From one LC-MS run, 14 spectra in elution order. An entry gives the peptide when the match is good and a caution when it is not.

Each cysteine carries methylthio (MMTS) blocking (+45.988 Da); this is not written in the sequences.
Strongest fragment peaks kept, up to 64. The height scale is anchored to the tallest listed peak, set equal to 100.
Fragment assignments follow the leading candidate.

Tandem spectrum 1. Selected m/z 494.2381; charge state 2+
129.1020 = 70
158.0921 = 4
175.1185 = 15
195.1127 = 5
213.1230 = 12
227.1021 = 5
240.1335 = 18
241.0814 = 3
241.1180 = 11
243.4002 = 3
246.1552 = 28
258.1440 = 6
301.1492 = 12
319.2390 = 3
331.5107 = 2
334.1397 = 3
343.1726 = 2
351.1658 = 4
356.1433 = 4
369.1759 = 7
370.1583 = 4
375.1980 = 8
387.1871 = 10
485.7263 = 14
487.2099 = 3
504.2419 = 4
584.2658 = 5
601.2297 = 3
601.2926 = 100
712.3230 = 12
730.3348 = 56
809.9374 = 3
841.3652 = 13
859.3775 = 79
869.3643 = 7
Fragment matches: 158.0921 [y(1)-NH3]; 175.1185 [y(1)]; 227.1021 [EP internal]; 240.1335 [b(2)-H2O]; 241.1180 [b(2)-NH3]; 246.1552 [y(2)]; 258.1440 [b(2)]; 301.1492 [y(5) 2+]; 356.1433 [EEP internal]; 369.1759 [b(3)-H2O]; 370.1583 [b(3)-NH3]; 375.1980 [y(3)]; 387.1871 [b(3)]; 485.7263 [precursor-NH3 2+]; 487.2099 [y(4)-NH3]; 504.2419 [y(4)]; 584.2658 [y(5)-NH3]; 601.2926 [y(5)]; 712.3230 [y(6)-H2O]; 730.3348 [y(6)]; 841.3652 [y(7)-H2O]; 859.3775 [y(7)]
Plausible peptides:
1. KEEPEEAR [very high]
Modifications: none
Calculated mass: 986.4669 Da
Mass error: -5.3 ppm

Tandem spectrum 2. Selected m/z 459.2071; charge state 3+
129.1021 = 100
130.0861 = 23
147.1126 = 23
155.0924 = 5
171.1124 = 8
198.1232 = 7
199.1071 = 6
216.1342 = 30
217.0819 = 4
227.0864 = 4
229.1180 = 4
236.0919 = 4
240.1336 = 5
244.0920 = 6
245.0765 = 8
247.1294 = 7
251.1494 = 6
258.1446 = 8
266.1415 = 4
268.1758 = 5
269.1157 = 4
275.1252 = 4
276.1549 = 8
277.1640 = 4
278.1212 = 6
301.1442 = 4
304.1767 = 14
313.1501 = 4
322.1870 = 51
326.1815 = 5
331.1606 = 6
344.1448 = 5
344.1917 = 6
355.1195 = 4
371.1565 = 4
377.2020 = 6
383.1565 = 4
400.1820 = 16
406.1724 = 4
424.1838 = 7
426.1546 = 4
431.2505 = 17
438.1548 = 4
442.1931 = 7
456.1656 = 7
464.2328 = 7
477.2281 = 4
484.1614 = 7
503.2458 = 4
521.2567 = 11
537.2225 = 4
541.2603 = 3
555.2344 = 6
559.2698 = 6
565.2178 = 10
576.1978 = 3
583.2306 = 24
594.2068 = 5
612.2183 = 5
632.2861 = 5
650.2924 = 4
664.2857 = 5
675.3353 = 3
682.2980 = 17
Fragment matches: 129.1021 [y(1)-H2O]; 130.0861 [y(1)-NH3]; 147.1126 [y(1)]; 198.1232 [b(2)-H2O]; 199.1071 [b(2)-NH3]; 216.1342 [b(2)]; 258.1446 [y(2)-H2O]; 276.1549 [y(2)]; 313.1501 [b(3)-H2O]; 331.1606 [b(3)]; 377.2020 [y(3)]; 406.1724 [b(7) 2+]; 456.1656 [a(4)]; 464.2328 [y(4)]; 484.1614 [b(4)]; 555.2344 [a(5)]; 565.2178 [b(5)-H2O]; 583.2306 [b(5)]; 664.2857 [b(6)-H2O]; 682.2980 [b(6)]
Plausible peptides:
1. SKDEVVETSTEK and an aluminium ion in place of three protons (+23.958 Da), position not fixed by the fragments [high]

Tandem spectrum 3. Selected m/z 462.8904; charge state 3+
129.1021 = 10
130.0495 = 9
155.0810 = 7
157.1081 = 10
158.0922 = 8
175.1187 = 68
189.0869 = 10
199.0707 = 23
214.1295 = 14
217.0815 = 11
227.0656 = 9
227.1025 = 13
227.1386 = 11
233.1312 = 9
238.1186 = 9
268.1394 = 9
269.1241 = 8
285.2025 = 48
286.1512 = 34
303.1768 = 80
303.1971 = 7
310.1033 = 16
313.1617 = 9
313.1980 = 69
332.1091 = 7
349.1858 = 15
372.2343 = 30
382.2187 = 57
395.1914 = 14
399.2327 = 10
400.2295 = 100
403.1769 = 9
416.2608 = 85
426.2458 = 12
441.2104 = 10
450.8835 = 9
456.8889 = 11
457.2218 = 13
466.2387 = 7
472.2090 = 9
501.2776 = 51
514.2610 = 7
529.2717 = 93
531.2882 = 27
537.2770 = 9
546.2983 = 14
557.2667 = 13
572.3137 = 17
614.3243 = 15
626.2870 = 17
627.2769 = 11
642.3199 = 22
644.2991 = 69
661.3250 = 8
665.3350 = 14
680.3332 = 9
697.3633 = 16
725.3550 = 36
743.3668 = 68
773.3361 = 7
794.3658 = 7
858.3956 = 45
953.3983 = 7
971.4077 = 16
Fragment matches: 157.1081 [y(1)-H2O]; 158.0922 [y(1)-NH3]; 175.1187 [y(1)]; 189.0869 [SE-CO internal]; 199.0707 [T[Dehydrated]D internal]; 214.1295 [b(2)]; 217.0815 [SE internal]; 285.2025 [a(3)]; 286.1512 [y(2)-NH3]; 303.1768 [y(2)]; 313.1980 [b(3)]; 332.1091 [SED internal]; 372.2343 [a(4)]; 382.2187 [b(4)-H2O]; 399.2327 [y(3)-NH3]; 400.2295 [b(4)]; 416.2608 [y(3)]; 456.8889 [precursor-H2O 3+]; 457.2218 [precursor-H2O 3+ isotope]; 501.2776 [a(5)]; 514.2610 [y(4)-NH3]; 529.2717 [b(5)]; 531.2882 [y(4)]; 614.3243 [y(5)]; 626.2870 [b(6)-H2O]; 627.2769 [b(6)-NH3]; 644.2991 [b(6)]; 725.3550 [y(6)-H2O]; 743.3668 [y(6)]; 773.3361 [b(7)]; 858.3956 [y(7)]; 953.3983 [b(9)-H2O]; 971.4077 [b(9)]
Plausible peptides:
1. RGVSEDET[Dehydrated]DIQR [high]
Modifications: dehydration on T8
Calculated mass: 1385.6535 Da
Mass error: -3.0 ppm

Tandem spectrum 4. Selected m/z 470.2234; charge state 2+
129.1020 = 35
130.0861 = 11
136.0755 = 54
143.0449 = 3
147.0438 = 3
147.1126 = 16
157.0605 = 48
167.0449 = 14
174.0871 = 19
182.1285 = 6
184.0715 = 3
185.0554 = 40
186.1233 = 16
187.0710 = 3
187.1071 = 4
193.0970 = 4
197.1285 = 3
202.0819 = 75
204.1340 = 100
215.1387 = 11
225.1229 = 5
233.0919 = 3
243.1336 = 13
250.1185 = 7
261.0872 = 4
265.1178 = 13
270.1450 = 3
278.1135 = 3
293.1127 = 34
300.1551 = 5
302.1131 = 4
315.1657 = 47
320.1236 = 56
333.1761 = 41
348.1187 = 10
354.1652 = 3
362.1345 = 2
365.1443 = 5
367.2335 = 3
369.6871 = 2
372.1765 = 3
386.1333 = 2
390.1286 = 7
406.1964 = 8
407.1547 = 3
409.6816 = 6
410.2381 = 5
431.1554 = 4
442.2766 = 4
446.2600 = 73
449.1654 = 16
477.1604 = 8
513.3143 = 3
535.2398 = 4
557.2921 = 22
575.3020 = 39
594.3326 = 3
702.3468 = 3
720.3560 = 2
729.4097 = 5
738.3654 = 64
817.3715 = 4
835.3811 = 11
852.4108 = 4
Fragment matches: 129.1020 [y(1)-H2O]; 130.0861 [y(1)-NH3]; 136.0755 [immonium Y]; 147.1126 [y(1)]; 174.0871 [a(2)]; 184.0715 [b(2)-H2O]; 185.0554 [b(2)-NH3]; 186.1233 [y(2)-H2O]; 187.0710 [EG internal]; 187.1071 [y(2)-NH3]; 202.0819 [b(2)]; 204.1340 [y(2)]; 215.1387 [EL-CO internal]; 225.1229 [EL-H2O internal]; 243.1336 [EL internal]; 250.1185 [NY-CO internal]; 265.1178 [YE-CO internal]; 278.1135 [NY internal]; 293.1127 [YE internal]; 300.1551 [LEG internal]; 315.1657 [y(3)-H2O]; 333.1761 [y(3)]; 348.1187 [b(3)-NH3]; 354.1652 [ELE-H2O internal]; 365.1443 [b(3)]; 369.6871 [y(6) 2+]; 372.1765 [ELE internal]; 406.1964 [YEL internal]; 407.1547 [NYE internal]; 446.2600 [y(4)]; 477.1604 [b(4)-NH3]; 535.2398 [YELE internal]; 557.2921 [y(5)-H2O]; 575.3020 [y(5)]; 720.3560 [y(6)-H2O]; 738.3654 [y(6)]; 835.3811 [y(7)-NH3]; 852.4108 [y(7)]
Plausible peptides:
1. SNYELEGK [very high]
Modifications: none
Calculated mass: 938.4345 Da
Mass error: -2.4 ppm

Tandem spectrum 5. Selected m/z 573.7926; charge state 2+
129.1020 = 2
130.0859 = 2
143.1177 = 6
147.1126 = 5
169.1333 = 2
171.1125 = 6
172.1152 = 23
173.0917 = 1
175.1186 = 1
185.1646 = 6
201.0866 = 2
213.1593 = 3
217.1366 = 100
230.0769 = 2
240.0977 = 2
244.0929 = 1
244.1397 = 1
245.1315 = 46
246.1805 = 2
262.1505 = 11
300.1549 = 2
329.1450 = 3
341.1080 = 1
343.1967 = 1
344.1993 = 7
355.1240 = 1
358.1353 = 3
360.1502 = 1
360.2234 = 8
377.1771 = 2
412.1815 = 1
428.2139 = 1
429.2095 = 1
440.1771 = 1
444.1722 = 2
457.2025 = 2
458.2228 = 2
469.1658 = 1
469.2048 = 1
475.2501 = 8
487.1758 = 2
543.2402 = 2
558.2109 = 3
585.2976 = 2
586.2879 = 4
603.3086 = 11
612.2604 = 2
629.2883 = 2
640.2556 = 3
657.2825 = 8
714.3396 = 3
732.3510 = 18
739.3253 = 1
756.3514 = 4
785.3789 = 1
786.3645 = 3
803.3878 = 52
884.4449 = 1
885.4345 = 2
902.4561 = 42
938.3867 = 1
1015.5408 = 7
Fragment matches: 129.1020 [y(1)-H2O]; 130.0859 [y(1)-NH3]; 143.1177 [VA-CO internal]; 147.1126 [y(1)]; 171.1125 [VA internal]; 173.0917 [AE-CO internal]; 185.1646 [LV-CO internal]; 201.0866 [AE internal]; 213.1593 [LV internal]; 217.1366 [a(2)]; 230.0769 [DN internal]; 244.0929 [QD internal]; 245.1315 [b(2)]; 246.1805 [y(2)]; 300.1549 [VAE internal]; 329.1450 [AEQ internal]; 343.1967 [y(3)-NH3]; 344.1993 [b(3)]; 358.1353 [QDN internal]; 360.2234 [y(3)]; 428.2139 [VAEQ internal]; 444.1722 [AEQD internal]; 457.2025 [QDNV internal]; 458.2228 [y(4)-NH3]; 475.2501 [y(4)]; 487.1758 [EQDN internal]; 585.2976 [y(5)-H2O]; 586.2879 [y(5)-NH3]; 603.3086 [y(5)]; 714.3396 [y(6)-H2O]; 732.3510 [y(6)]; 785.3789 [y(7)-H2O]; 786.3645 [y(7)-NH3]; 803.3878 [y(7)]; 884.4449 [y(8)-H2O]; 885.4345 [y(8)-NH3]; 902.4561 [y(8)]; 1015.5408 [y(9)]
Plausible peptides:
1. MLVAEQDNVK [very high]
Modifications: none
Calculated mass: 1145.5751 Da
Mass error: -3.8 ppm

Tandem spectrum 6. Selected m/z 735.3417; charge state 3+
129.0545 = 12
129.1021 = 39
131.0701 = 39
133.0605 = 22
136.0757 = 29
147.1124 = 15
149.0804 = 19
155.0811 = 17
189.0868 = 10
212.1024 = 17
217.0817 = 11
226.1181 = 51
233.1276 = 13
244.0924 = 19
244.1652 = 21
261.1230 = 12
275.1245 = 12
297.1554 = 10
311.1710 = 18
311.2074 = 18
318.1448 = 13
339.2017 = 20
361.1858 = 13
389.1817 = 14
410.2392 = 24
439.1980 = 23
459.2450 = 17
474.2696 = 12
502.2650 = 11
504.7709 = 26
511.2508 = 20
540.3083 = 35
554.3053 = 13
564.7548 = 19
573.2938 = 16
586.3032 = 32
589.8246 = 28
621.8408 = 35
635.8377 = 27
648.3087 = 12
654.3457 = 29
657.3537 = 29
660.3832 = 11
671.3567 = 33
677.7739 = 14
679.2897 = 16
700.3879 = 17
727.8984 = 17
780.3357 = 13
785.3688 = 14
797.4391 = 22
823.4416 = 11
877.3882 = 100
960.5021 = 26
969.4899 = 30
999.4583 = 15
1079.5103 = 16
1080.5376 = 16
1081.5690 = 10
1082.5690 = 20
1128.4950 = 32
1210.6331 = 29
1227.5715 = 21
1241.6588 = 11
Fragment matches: 129.1021 [y(1)-H2O]; 147.1124 [y(1)]; 189.0868 [a(2)]; 217.0817 [b(2)]; 439.1980 [y(8) 2+]; 564.7548 [b(10) 2+]; 679.2897 [y(6)]; 780.3357 [y(7)]; 877.3882 [y(8)]; 999.4583 [b(9)]; 1128.4950 [b(10)]; 1227.5715 [b(11)]
Plausible peptides:
1. DTVKEPEAEEVVPTSSNEDK isolated at M+1 [high]
Modifications: none
Calculated mass: 2202.0176 Da

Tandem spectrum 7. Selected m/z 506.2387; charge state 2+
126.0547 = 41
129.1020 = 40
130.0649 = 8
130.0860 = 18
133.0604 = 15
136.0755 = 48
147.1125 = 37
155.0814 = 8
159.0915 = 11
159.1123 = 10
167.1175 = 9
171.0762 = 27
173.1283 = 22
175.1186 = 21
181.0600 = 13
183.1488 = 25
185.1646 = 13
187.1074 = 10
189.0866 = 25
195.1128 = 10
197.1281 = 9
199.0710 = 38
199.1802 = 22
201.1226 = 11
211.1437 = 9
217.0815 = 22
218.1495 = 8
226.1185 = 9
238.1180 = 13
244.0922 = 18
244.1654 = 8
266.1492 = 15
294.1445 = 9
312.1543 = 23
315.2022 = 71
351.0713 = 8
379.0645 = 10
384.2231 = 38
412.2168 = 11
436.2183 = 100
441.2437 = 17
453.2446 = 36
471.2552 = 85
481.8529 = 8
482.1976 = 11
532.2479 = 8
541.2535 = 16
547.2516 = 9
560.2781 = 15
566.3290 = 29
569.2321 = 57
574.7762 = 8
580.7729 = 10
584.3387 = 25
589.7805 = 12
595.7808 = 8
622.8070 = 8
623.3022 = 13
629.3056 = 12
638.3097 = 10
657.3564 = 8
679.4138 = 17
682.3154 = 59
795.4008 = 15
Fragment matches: 129.1020 [y(1)-H2O]; 130.0860 [y(1)-NH3]; 147.1125 [y(1)]; 189.0866 [a(2)]; 199.0710 [b(2)-H2O]; 201.1226 [y(2)-NH3]; 217.0815 [b(2)]; 218.1495 [y(2)]; 312.1543 [b(3)-H2O]; 315.2022 [y(3)]; 384.2231 [y(4)-H3PO4]; 471.2552 [y(5)-H3PO4]; 482.1976 [y(4)]; 569.2321 [y(5)]; 584.3387 [y(6)-H3PO4]; 682.3154 [y(6)]; 795.4008 [y(7)]
Plausible peptides:
1. ESLLSS[Phospho]PAK [very high]
Modifications: phosphorylation on S6
Calculated mass: 1010.4685 Da
Mass error: -5.6 ppm

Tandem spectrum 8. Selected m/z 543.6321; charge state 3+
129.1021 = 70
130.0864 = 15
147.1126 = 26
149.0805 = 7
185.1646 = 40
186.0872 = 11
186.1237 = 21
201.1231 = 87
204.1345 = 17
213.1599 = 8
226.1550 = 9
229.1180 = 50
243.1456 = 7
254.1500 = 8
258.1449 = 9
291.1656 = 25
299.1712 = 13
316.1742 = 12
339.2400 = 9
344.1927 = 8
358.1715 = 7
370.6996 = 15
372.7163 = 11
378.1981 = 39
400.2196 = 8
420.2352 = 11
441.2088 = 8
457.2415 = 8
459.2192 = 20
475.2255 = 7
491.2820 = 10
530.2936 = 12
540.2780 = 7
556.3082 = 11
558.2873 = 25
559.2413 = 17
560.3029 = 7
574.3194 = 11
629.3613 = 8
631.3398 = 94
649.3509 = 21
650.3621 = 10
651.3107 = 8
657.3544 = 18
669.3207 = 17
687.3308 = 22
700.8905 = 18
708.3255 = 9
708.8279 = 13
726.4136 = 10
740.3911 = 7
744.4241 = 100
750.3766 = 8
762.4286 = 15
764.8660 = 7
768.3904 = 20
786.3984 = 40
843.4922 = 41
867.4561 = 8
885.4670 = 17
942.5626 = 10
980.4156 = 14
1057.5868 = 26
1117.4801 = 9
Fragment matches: 129.1021 [y(1)-H2O]; 130.0864 [y(1)-NH3]; 147.1126 [y(1)]; 185.1646 [VL-CO internal]; 186.1237 [y(2)-H2O]; 201.1231 [a(2)]; 204.1345 [y(2)]; 213.1599 [VL internal]; 229.1180 [b(2)]; 243.1456 [GGK internal]; 254.1500 [LGT[Dehydrated] internal]; 291.1656 [y(3)]; 316.1742 [y(7) 2+]; 344.1927 [TGGK internal]; 358.1715 [GGKD internal]; 372.7163 [y(8) 2+]; 378.1981 [y(4)]; 400.2196 [GKDV internal]; 491.2820 [y(5)]; 556.3082 [y(6)-H2O]; 574.3194 [y(6)]; 631.3398 [y(7)]; 650.3621 [y(14) 2+]; 669.3207 [b(7)-H2O]; 687.3308 [b(7)]; 700.8905 [y(15) 2+]; 726.4136 [y(8)-H2O]; 744.4241 [y(8)]; 768.3904 [b(8)-H2O]; 786.3984 [b(8)]; 843.4922 [y(9)]; 867.4561 [b(9)-H2O]; 885.4670 [b(9)]; 942.5626 [y(10)]; 1057.5868 [y(11)]
Plausible peptides:
1. VETGGKDVVLGT[Dehydrated]LSSGK [high]
Modifications: dehydration on T12
Calculated mass: 1627.8781 Da
Mass error: -2.2 ppm

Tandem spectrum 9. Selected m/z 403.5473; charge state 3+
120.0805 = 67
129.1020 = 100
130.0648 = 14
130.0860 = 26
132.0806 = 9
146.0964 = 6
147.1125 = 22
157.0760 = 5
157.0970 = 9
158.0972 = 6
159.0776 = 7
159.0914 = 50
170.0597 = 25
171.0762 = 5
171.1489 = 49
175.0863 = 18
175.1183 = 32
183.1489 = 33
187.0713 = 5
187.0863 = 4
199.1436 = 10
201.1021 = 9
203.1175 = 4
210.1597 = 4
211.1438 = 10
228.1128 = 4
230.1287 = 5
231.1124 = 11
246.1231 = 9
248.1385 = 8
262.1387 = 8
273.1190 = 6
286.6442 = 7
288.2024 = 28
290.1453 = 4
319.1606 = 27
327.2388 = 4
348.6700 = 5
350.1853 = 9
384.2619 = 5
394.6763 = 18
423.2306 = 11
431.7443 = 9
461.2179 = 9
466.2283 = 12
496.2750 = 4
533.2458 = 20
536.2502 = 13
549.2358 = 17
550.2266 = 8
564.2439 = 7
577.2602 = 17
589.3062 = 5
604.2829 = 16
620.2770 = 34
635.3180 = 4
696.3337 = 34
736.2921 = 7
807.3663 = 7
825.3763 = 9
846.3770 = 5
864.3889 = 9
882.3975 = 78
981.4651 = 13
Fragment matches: 120.0805 [immonium F]; 129.1020 [y(1)-H2O]; 130.0860 [y(1)-NH3]; 147.1125 [y(1)]; 210.1597 [b(2)-H2O]; 211.1438 [b(2)-NH3]; 262.1387 [y(2)]; 319.1606 [y(3)]; 327.2388 [b(3)]; 348.6700 [y(6) 2+]; 384.2619 [b(4)]; 466.2283 [y(4)]; 496.2750 [b(5)-NH3]; 696.3337 [y(6)]; 807.3663 [y(7)-H2O]; 825.3763 [y(7)]; 864.3889 [y(8)-H2O]; 882.3975 [y(8)]; 981.4651 [y(9)]
Plausible peptides:
1. KVVGEFT[Dehydrated]FGDK [high]
Modifications: dehydration on T7
Calculated mass: 1207.6237 Da
Mass error: -3.0 ppm

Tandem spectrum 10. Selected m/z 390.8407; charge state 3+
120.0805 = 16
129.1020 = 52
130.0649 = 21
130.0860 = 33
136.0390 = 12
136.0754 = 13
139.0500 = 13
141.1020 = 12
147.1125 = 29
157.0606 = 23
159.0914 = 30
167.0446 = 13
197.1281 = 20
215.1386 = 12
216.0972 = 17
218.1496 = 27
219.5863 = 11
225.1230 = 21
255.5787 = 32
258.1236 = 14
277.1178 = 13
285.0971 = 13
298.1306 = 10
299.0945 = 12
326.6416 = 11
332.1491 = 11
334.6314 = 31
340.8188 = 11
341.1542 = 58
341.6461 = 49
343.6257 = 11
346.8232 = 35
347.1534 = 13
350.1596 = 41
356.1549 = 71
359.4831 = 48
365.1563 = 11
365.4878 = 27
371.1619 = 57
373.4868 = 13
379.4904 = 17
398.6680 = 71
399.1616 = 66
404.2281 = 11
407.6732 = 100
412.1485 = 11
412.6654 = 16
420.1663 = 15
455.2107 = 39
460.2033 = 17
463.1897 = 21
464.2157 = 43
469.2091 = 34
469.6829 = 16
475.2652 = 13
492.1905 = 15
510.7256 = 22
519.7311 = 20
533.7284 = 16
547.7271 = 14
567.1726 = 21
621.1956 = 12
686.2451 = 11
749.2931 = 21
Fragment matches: 129.1020 [y(1)-H2O]; 130.0860 [y(1)-NH3]; 147.1125 [y(1)]; 159.0914 [immonium W]; 216.0972 [a(2)]; 218.1496 [y(2)]; 398.6680 [y(7)-H2O 2+]; 399.1616 [y(7)-NH3 2+]; 404.2281 [y(3)]; 407.6732 [y(7) 2+]; 455.2107 [y(8)-H2O 2+]; 464.2157 [y(8) 2+]; 475.2652 [y(4)]; 519.7311 [y(9)-H2O 2+]
Plausible peptides:
1. NEIDSVAWAK plus a calcium ion in place of two protons (+37.947 Da), site not determined [high]

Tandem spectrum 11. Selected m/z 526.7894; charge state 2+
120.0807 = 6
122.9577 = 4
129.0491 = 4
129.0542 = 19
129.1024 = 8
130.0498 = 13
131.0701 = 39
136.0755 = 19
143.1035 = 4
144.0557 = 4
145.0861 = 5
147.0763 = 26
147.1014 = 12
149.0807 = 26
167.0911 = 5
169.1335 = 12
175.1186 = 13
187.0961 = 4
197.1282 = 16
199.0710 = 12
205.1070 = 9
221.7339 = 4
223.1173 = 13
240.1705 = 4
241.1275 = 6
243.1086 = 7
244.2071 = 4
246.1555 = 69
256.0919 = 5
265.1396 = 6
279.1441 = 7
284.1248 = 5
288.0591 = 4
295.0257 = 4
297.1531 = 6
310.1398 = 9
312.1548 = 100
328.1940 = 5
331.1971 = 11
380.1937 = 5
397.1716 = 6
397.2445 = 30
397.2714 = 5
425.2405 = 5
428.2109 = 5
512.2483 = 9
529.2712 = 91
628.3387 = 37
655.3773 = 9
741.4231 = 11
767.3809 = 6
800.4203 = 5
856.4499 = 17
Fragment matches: 169.1335 [a(2)]; 175.1186 [y(1)]; 197.1282 [b(2)]; 246.1555 [y(2)]; 265.1396 [y(5) 2+]; 284.1248 [PAD internal]; 312.1548 [b(3)]; 397.2445 [a(4)]; 425.2405 [b(4)]; 512.2483 [y(5)-NH3]; 529.2712 [y(5)]; 628.3387 [y(6)]; 741.4231 [y(7)]; 856.4499 [y(8)]
Plausible peptides:
1. [Delta:H(2)C(2)]-LGDIVPADAR [high]
Modifications: an acetaldehyde adduct on the N-terminus
Calculated mass: 1051.5662 Da
Mass error: -1.9 ppm

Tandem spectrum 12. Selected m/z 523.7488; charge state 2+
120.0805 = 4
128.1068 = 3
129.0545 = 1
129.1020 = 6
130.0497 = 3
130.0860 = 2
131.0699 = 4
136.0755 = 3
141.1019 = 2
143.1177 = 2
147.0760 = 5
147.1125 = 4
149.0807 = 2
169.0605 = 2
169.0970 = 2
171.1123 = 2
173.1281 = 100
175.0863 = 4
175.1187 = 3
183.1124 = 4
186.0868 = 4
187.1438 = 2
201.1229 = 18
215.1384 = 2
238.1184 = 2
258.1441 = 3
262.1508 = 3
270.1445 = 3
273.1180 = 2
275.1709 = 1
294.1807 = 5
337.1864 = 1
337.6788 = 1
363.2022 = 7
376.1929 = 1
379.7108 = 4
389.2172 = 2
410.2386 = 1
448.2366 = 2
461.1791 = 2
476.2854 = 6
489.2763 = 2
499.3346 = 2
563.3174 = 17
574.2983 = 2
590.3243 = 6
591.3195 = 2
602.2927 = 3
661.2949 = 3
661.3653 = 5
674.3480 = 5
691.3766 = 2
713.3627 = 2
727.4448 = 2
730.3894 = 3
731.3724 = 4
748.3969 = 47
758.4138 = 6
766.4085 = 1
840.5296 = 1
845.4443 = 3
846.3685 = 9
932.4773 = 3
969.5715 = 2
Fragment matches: 120.0805 [immonium F]; 129.1020 [y(1)-H2O]; 130.0860 [y(1)-NH3]; 147.1125 [y(1)]; 173.1281 [a(2)]; 183.1124 [b(2)-H2O]; 186.0868 [GQ internal]; 201.1229 [b(2)]; 258.1441 [b(3)]; 273.1180 [GQS internal]; 294.1807 [y(2)]; 363.2022 [y(3)-H3PO4]; 461.1791 [y(3)]; 476.2854 [y(4)-H3PO4]; 563.3174 [y(5)-H3PO4]; 661.2949 [y(5)]; 691.3766 [y(6)-H3PO4]; 748.3969 [y(7)-H3PO4]; 846.3685 [y(7)]
Plausible peptides:
1. VTGQSIS[Phospho]FK [moderate]
2. SLGQSLS[Phospho]FK [very low]
More than one peptide fits the precursor and some of the fragments.

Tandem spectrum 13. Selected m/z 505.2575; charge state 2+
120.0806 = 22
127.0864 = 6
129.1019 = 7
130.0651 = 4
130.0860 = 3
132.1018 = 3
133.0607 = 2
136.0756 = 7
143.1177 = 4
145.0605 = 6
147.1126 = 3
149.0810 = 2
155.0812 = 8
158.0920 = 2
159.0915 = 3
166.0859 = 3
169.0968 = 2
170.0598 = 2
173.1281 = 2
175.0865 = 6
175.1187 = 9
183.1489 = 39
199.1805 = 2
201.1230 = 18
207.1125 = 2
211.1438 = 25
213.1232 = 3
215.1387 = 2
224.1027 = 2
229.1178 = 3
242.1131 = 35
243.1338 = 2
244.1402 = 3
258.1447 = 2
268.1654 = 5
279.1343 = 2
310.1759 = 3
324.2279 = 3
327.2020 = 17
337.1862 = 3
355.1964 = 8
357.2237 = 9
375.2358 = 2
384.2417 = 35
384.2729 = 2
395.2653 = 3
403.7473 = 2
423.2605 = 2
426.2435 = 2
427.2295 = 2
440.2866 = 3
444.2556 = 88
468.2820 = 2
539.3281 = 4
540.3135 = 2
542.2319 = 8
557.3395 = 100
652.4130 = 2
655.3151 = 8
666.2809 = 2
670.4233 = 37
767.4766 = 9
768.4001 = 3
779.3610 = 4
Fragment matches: 127.0864 [GP-CO internal]; 145.0605 [b(2)]; 155.0812 [GP internal]; 158.0920 [y(1)-NH3]; 173.1281 [LS-CO internal]; 175.1187 [y(1)]; 183.1489 [PL-CO internal]; 201.1230 [LS internal]; 211.1438 [PL internal]; 224.1027 [b(3)-H2O]; 242.1131 [b(3)]; 244.1402 [y(2)-H3PO4]; 268.1654 [GPL internal]; 324.2279 [PLL internal]; 327.2020 [a(4)]; 337.1862 [b(4)-H2O]; 355.1964 [b(4)]; 357.2237 [y(3)-H3PO4]; 384.2417 [y(7)-H3PO4 2+]; 440.2866 [a(5)]; 444.2556 [y(4)-H3PO4]; 468.2820 [b(5)]; 542.2319 [y(4)]; 557.3395 [y(5)-H3PO4]; 655.3151 [y(5)]; 670.4233 [y(6)-H3PO4]; 767.4766 [y(7)-H3PO4]; 768.4001 [y(6)]
Plausible peptides:
1. SGPLLSLS[Phospho]R [moderate]
2. SGPLLS[Phospho]LSR [very low]
Localization is not certain.

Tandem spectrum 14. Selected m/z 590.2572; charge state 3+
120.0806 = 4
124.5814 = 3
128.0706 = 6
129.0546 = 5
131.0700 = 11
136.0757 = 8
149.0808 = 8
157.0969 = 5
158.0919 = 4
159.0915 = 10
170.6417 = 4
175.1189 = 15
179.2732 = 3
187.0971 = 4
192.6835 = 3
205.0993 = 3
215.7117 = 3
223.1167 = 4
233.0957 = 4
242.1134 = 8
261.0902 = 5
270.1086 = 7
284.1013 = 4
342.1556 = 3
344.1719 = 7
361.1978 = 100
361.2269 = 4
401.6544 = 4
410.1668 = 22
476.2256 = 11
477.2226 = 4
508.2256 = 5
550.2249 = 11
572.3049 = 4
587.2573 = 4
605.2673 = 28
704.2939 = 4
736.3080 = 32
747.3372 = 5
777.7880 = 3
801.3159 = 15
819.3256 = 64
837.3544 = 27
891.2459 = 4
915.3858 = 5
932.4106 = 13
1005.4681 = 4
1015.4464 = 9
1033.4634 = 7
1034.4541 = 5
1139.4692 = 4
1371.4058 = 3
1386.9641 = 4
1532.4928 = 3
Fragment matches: 128.0706 [a(1)]; 136.0757 [immonium Y]; 158.0919 [y(1)-NH3]; 159.0915 [immonium W]; 175.1189 [y(1)]; 205.0993 [TM-CO internal]; 233.0957 [TM internal]; 242.1134 [a(2)]; 261.0902 [ME internal]; 270.1086 [b(2)]; 344.1719 [y(2)-NH3]; 361.1978 [y(2)]; 401.6544 [b(6)-NH3 2+]; 410.1668 [b(6) 2+]; 476.2256 [y(3)]; 508.2256 [b(8)-H2O 2+]; 550.2249 [YRDD internal]; 587.2573 [y(4)-H2O]; 605.2673 [y(4)]; 704.2939 [b(5)]; 736.3080 [y(5)]; 801.3159 [b(6)-H2O]; 819.3256 [b(6)]; 837.3544 [y(6)]; 915.3858 [b(7)-NH3]; 932.4106 [b(7)]; 1005.4681 [a(8)]; 1015.4464 [b(8)-H2O]; 1033.4634 [b(8)]
Plausible peptides:
1. [Delta:H(2)C(2)]-ENYRDDLTMEDWR [high]
Modifications: an acetaldehyde adduct on the N-terminus
Calculated mass: 1767.7522 Da
Mass error: -1.4 ppm

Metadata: The specimen is from Marchantia polymorpha. Protein digestion was performed with trypsin. Tandem mass spectra were obtained on Orbitrap Exploris 480 by means of HCD fragmentation.